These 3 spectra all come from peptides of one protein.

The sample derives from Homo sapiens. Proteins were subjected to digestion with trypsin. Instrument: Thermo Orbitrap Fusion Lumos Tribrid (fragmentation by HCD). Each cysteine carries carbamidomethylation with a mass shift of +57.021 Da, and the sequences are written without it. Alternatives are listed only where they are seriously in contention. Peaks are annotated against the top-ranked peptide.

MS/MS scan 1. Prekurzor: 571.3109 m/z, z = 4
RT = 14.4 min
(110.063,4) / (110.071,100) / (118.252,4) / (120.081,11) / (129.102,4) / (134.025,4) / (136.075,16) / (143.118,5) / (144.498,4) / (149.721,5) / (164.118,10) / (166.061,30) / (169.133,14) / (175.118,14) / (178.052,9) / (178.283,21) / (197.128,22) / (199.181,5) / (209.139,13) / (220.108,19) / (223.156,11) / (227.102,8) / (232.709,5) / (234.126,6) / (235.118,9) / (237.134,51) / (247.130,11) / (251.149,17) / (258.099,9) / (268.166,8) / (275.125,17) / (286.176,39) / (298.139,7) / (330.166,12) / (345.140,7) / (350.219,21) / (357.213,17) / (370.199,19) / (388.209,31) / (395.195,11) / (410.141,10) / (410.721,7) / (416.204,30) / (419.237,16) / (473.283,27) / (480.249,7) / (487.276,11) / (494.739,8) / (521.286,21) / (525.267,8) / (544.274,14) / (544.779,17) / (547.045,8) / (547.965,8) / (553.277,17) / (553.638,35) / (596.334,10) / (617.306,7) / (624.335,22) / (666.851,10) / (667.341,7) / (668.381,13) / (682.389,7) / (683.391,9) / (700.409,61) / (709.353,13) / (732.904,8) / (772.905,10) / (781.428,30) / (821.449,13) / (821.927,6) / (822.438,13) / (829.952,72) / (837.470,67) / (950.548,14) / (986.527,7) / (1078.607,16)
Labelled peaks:
y1: 175.118
y4: 473.283
y6: 700.409
y7: 837.470
y7^2+: 419.237
y8: 950.548
y9: 1078.607
y12^2+: 668.381
y13^2+: 732.904
y14^2+: 781.428
y14^3+: 521.286
y15^2+: 829.952
y15^3+: 553.638
b2: 237.134
b3: 350.219
b4: 487.276
b5: 624.335
b10^2+: 553.277
b12^2+: 666.851
y6-NH3: 683.391
y7-NH3^2+: 410.721
y14-NH3^2+: 772.905
y15-NH3^2+: 821.449
b10-H2O^2+: 544.274
a2: 209.139
internal HI-CO: 223.156
internal PE: 227.102
internal HP: 235.118
internal HH-CO: 247.130
internal HI: 251.149
internal HH: 275.125
internal PEA: 298.139
internal HIH: 388.209
internal PPEA: 395.195
internal HIHH: 525.267
H immonium: 110.071
b10-H2O^2+ M+1: 544.779
Ranked matches:
  VHIHHPPEASVQIHQVAQVR (secure)

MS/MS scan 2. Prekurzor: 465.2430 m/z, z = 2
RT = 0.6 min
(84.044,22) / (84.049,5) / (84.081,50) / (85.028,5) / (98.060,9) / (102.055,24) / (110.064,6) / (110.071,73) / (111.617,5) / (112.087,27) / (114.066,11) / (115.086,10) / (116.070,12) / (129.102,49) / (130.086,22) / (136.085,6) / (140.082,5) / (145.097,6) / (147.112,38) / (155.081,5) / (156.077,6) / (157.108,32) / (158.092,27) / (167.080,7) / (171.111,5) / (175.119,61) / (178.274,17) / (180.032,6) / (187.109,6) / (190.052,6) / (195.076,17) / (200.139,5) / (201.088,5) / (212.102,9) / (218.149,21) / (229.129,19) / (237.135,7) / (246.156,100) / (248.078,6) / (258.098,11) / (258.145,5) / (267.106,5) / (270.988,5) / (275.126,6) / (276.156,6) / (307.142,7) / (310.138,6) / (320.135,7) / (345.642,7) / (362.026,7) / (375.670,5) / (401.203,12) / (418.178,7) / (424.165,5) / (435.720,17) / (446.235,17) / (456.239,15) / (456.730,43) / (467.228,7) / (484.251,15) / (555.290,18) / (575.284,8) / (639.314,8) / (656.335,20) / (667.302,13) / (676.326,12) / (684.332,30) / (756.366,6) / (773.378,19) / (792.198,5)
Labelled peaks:
y1: 175.119
y2: 246.156
y4: 446.235
y5: 575.284
y6: 676.326
y7: 773.378
b4: 484.251
b5: 555.290
b6: 684.332
y1-H2O: 157.108
y1-NH3: 158.092
y2-NH3: 229.129
b2-NH3: 237.135
b4-NH3: 467.228
b6-NH3: 667.302
a6: 656.335
precursor-H2O^2+: 456.239
precursor-NH3^2+: 456.730
E-H2O immonium: 84.044
E immonium: 102.055
R-NH3 immonium: 112.087
Ranked matches:
  RPTEAEAR (secure)

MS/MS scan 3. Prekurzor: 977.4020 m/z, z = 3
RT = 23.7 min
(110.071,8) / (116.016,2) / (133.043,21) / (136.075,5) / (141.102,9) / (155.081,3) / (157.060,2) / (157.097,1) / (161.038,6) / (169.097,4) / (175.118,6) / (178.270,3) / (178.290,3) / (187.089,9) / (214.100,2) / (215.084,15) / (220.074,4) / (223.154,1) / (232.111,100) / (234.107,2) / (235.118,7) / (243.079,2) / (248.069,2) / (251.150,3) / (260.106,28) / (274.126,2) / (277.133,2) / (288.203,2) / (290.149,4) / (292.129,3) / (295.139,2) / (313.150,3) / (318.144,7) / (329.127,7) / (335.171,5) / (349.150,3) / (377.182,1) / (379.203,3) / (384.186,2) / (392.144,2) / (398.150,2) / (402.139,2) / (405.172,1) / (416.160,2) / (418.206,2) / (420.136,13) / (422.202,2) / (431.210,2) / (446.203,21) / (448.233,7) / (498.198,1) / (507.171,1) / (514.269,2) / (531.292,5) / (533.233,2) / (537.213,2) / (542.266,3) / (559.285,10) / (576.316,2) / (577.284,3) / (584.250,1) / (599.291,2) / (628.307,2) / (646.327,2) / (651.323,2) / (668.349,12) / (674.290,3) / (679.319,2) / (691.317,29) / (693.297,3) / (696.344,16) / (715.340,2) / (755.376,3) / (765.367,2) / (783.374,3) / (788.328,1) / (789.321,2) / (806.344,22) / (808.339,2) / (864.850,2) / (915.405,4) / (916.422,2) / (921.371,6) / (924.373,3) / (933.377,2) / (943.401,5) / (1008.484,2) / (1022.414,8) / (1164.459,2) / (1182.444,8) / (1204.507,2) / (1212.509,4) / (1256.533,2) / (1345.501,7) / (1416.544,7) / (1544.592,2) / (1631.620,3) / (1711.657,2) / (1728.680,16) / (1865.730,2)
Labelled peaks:
y1: 175.118
y2: 288.203
y3: 448.233
y4: 577.284
y5: 691.317
y6: 806.344
y7: 921.371
y8: 1022.414
y9: 1182.444
y10: 1345.501
y11: 1416.544
y12: 1544.592
y13: 1631.620
y14: 1728.680
y14^2+: 864.850
y15: 1865.730
y15^2+: 933.377
y20^2+: 1212.509
b2: 260.106
b3: 420.136
b4: 507.171
y3-NH3: 431.210
y5-NH3: 674.290
y6-H2O: 788.328
y6-NH3: 789.321
y14-NH3: 1711.657
y15-H2O^2+: 924.373
a1: 133.043
a2: 232.111
a3: 392.144
internal PG: 155.081
internal CS-CO: 220.074
internal LH-CO: 223.154
internal HP: 235.118
internal CS: 248.069
internal LH: 251.150
internal YQ: 292.129
internal PSQ-H2O: 295.139
internal PSQ: 313.150
internal PGY: 318.144
internal GYQ: 349.150
internal PSQA: 384.186
internal SPGY: 405.172
internal PGYQ: 446.203
internal PGYQL: 559.285
internal PGYQLH: 696.344
H immonium: 110.071
Y immonium: 136.075
Ranked matches:
  CVCSPGYQLHPSQAYCTDDNECLR (secure)

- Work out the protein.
  Latent-transforming growth factor beta-binding protein 2 (LTBP2, Q14767).